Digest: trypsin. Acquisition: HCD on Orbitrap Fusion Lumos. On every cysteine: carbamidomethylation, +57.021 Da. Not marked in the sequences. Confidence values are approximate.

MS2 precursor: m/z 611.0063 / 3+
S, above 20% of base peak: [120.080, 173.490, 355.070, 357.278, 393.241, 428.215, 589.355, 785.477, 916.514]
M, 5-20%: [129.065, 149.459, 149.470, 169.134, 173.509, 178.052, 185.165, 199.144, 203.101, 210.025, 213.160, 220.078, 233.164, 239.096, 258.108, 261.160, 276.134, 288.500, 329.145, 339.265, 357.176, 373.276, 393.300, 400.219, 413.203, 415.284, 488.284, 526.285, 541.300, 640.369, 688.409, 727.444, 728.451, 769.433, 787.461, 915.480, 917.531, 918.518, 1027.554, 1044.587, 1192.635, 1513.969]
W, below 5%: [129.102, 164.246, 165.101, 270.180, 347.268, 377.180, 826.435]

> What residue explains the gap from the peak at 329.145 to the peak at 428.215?
Peak-to-peak difference 99.070; matches valine (V), residue mass 99.068.

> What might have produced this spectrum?
AGEAVVLFQMPVSELLK
Probability correct: 99%
Close rivals: none close

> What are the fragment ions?
y7 = 785.477, immonium F = 120.080, y7^2 = 393.241, y5 = 589.355, y8 = 916.514, b5 = 428.215, b7 = 640.369, b3 = 258.108, b4 = 329.145, PVSEL internal = 526.285, FQ internal = 276.134, PVSE internal = 413.203, y9 = 1044.587, y9-17 = 1027.554, LF-28 internal = 233.164, y14^2 = 787.461, LF internal = 261.160, VL-28 internal = 185.165, b8-18 = 769.433, a5 = 400.219, b9 = 915.480, VLFQ internal = 488.284, GEAV internal = 357.176, VL internal = 213.160, y3 = 373.276, VV internal = 199.144, b2 = 129.065, AVV internal = 270.180, y1-18 = 129.102

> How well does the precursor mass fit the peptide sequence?
The error is +0.5 ppm relative to the theoretical m/z of 611.0060.

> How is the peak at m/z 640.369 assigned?
For m/z 640.369, the assignment is b7: the first 7 residues (AGEAVVL), charge 1+.

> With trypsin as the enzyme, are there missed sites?
Missed sites: 0.

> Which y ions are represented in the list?
y3, y5, y7, y8, y9 and y14.